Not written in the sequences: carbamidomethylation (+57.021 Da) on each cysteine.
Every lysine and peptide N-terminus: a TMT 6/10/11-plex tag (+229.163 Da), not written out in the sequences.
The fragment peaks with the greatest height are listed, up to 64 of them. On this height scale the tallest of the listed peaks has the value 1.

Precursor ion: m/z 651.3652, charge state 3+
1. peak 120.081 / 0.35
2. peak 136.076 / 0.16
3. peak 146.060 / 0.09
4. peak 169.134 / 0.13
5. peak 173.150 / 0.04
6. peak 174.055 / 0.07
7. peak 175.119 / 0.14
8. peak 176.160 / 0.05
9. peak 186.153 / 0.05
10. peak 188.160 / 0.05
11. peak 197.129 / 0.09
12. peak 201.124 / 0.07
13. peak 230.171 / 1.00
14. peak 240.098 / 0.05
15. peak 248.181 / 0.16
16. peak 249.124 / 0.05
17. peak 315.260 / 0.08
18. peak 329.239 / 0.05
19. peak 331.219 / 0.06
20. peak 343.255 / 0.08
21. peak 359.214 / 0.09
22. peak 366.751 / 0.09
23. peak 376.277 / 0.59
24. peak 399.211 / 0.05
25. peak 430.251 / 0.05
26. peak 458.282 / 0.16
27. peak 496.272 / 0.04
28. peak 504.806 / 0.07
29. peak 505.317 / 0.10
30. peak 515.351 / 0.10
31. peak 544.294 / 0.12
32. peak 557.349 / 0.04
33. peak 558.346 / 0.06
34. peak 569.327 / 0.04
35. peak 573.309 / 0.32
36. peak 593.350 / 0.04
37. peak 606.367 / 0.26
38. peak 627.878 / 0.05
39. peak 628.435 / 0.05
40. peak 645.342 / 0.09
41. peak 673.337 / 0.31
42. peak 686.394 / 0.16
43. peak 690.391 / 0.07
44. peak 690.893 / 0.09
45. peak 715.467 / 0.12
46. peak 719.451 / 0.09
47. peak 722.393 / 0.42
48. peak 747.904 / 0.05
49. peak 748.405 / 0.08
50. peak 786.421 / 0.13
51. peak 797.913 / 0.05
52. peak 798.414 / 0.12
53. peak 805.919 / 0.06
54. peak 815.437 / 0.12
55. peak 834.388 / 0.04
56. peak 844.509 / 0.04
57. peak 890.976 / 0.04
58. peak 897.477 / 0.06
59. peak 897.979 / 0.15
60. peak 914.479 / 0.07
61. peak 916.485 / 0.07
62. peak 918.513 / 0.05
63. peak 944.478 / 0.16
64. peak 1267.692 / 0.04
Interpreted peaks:
120.08 imm. F
230.17 intact tag
315.26 a1
343.26 b1
366.75 y4^2+
376.28 y1
458.28 b2
504.81 y6^2+
515.35 y2-NH3
569.33 y7^2+
573.31 b3
628.44 y3-NH3
686.39 b4
690.39 y9^2+
690.89 y9^2+ isotope
715.47 y4-NH3
747.90 y10^2+
748.41 y10^2+ isotope
815.44 b5
844.51 y5-NH3
916.49 a6
944.48 b6
Ranking: {"LDDIEEFESIRK": "99%"}
Modified residues: only the fixed ones
Chemical formula: C81[13C]8H144N18[15N]2O28
Monoisotopic mass: 1951.0668 Da
Cleavages seen: 8 of 11
Protein: Anaphase-promoting complex subunit CDC26 (Cdc26, Q99JP4)
Position in protein: 13-24
Species: Mus musculus
Residues the ladder does not order: F7-E8, S9-R11

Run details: Organism: Mus musculus. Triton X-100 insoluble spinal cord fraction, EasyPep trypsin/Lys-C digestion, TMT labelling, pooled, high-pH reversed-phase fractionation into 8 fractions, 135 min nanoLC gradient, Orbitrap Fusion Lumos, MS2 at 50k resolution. The sample: material: spinal cord, Triton X-100 insoluble fraction; extract: 0.5% Triton X-100 insoluble fraction. Digestion protease: trypsin. Instrument for these spectra: Orbitrap Fusion Lumos.